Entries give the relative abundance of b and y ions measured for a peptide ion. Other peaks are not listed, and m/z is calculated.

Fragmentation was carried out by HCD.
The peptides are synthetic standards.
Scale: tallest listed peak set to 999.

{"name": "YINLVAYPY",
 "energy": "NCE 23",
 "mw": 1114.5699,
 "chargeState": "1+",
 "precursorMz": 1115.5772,
 "peaks": [[182.081, 1, "y1"], [277.155, 6, "b2"], [279.134, 112, "y2"], [391.198, 89, "b3"], [442.197, 151, "y3"], [504.282, 229, "b4"], [513.234, 20, "y4"], [603.350, 336, "b5"], [612.303, 31, "y5"], [674.387, 676, "b6"], [725.387, 10, "y6"], [837.451, 999, "b7"], [839.430, 6, "y7"], [934.503, 24, "b8"]]}

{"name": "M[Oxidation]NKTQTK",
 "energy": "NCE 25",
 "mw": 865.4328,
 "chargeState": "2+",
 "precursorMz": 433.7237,
 "peaks": [[147.113, 613, "y1"], [248.160, 389, "y2"], [262.086, 313, "b2"], [360.206, 157, "y6++"], [360.671, 28, "b6++"], [376.219, 102, "y3"], [390.181, 98, "b3"], [477.267, 999, "y4"], [491.228, 105, "b4"], [605.362, 603, "y5"], [619.287, 202, "b5"], [719.405, 376, "y6"], [720.334, 236, "b6"]]}

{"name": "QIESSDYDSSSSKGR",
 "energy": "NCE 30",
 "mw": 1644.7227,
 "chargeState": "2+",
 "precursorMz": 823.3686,
 "peaks": [[232.140, 193, "y2"], [242.150, 346, "b2"], [360.235, 43, "y3"], [371.193, 172, "b3"], [447.267, 63, "y4"], [493.731, 132, "y9++"], [534.299, 139, "y5"], [551.244, 50, "y10++"], [594.760, 170, "y11++"], [621.331, 173, "y6"], [638.276, 315, "y12++"], [702.797, 384, "y13++"], [708.363, 625, "y7"], [759.339, 166, "y14++"], [986.454, 600, "y9"], [1101.481, 479, "y10"], [1188.513, 540, "y11"], [1275.545, 653, "y12"], [1404.587, 999, "y13"]]}

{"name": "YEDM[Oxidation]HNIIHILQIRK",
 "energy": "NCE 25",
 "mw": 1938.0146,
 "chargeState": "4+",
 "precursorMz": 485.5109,
 "peaks": [[147.113, 90, "y1"], [293.113, 162, "b2"], [329.224, 30, "y5++"], [346.621, 47, "b5++"], [385.766, 72, "y6++"], [403.642, 46, "b6++"], [408.140, 81, "b3"], [428.201, 49, "b10+++"], [454.295, 61, "y7++"], [462.289, 44, "y11+++"], [465.896, 24, "b11+++"], [510.837, 89, "y8++"], [511.301, 290, "y12+++"], [544.357, 130, "y4"], [549.643, 999, "y13+++"], [567.380, 82, "y9++"], [585.256, 191, "b9++"], [592.658, 666, "y14+++"], [624.401, 89, "y10++"], [641.798, 74, "b10++"], [657.441, 150, "y5"], [692.930, 52, "y11++"], [770.525, 29, "y6"]]}

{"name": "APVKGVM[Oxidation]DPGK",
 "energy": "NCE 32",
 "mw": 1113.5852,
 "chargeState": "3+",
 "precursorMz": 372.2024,
 "peaks": [[147.113, 164, "y1"], [169.097, 99, "b2"], [204.134, 189, "y2"], [301.187, 999, "y3"], [416.214, 66, "y4"], [424.221, 100, "y8++"], [473.755, 65, "y9++"], [522.281, 126, "y10++"], [719.339, 181, "y7"], [847.434, 101, "y8"]]}

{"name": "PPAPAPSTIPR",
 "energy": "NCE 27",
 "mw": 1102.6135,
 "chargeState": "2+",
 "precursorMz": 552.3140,
 "peaks": [[175.119, 134, "y1"], [195.113, 219, "b2"], [266.150, 613, "b3"], [272.172, 83, "y2"], [335.698, 212, "y6++"], [363.203, 41, "b4"], [371.216, 46, "y7++"], [419.743, 875, "y8++"], [434.240, 114, "b5"], [455.261, 219, "y9++"], [503.788, 999, "y10++"], [670.388, 431, "y6"], [719.372, 67, "b8"], [741.425, 88, "y7"], [832.456, 111, "b9"], [838.478, 961, "y8"], [909.515, 371, "y9"], [1006.568, 300, "y10"]]}

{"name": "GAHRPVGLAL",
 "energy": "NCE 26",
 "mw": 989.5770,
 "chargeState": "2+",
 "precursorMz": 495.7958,
 "peaks": [[129.066, 8, "b2"], [132.102, 138, "y1"], [203.139, 262, "y2"], [266.125, 54, "b3"], [309.677, 15, "b6++"], [316.223, 10, "y3"], [338.188, 64, "b7++"], [373.245, 8, "y4"], [394.730, 553, "b8++"], [422.226, 117, "b4"], [430.248, 999, "b9++"], [431.767, 264, "y8++"], [467.285, 20, "y9++"], [519.279, 3, "b5"], [569.366, 69, "y6"], [618.347, 65, "b6"], [675.369, 125, "b7"], [725.467, 103, "y7"], [788.453, 394, "b8"], [859.490, 204, "b9"], [862.526, 30, "y8"]]}

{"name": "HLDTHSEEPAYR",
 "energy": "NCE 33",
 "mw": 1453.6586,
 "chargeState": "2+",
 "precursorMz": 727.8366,
 "peaks": [[175.119, 239, "y1"], [251.150, 749, "b2"], [338.182, 46, "y2"], [366.177, 223, "b3"], [467.225, 106, "b4"], [475.204, 36, "b8++"], [494.728, 105, "y8++"], [506.272, 703, "y4"], [523.731, 38, "b9++"], [545.252, 98, "y9++"], [602.765, 120, "y10++"], [604.284, 78, "b5"], [635.315, 195, "y5"], [659.307, 162, "y11++"], [764.357, 194, "y6"], [820.358, 34, "b7"], [851.389, 636, "y7"], [949.401, 99, "b8"], [988.448, 436, "y8"], [1089.496, 519, "y9"], [1117.491, 27, "b10"], [1204.523, 999, "y10"], [1317.607, 233, "y11"]]}

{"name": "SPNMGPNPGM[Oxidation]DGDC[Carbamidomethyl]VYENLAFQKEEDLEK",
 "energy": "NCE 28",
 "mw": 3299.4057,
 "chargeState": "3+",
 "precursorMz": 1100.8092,
 "peaks": [[147.113, 345, "y1"], [185.092, 370, "b2"], [276.155, 288, "y2"], [299.135, 612, "b3"], [389.239, 423, "y3"], [430.175, 515, "b4"], [487.197, 536, "b5"], [504.266, 289, "y4"], [509.756, 74, "y8++"], [583.290, 200, "y9++"], [618.809, 214, "y10++"], [633.309, 257, "y5"], [675.351, 125, "y11++"], [698.293, 912, "b7"], [732.372, 258, "y12++"], [762.352, 353, "y6"], [796.894, 148, "y13++"], [852.367, 73, "b9"], [878.425, 292, "y14++"], [890.447, 451, "y7"], [927.960, 80, "y15++"], [999.402, 146, "b10"], [1007.975, 145, "y16++"], [1018.505, 347, "y8"], [1065.488, 174, "y17++"], [1093.999, 294, "y18++"], [1114.429, 110, "b11"], [1151.513, 280, "y19++"], [1165.573, 725, "y9"], [1225.030, 101, "y20++"], [1236.611, 762, "y10"], [1270.038, 446, "b23++"], [1286.478, 163, "b13"], [1302.068, 999, "y22++"], [1334.559, 114, "b24++"], [1349.695, 171, "y11"], [1399.081, 148, "b25++"], [1407.615, 281, "y24++"], [1436.126, 362, "y25++"], [1463.738, 271, "y12"], [1501.646, 130, "y26++"], [1545.577, 125, "b15"], [1592.780, 107, "y13"], [1755.844, 167, "y14"]]}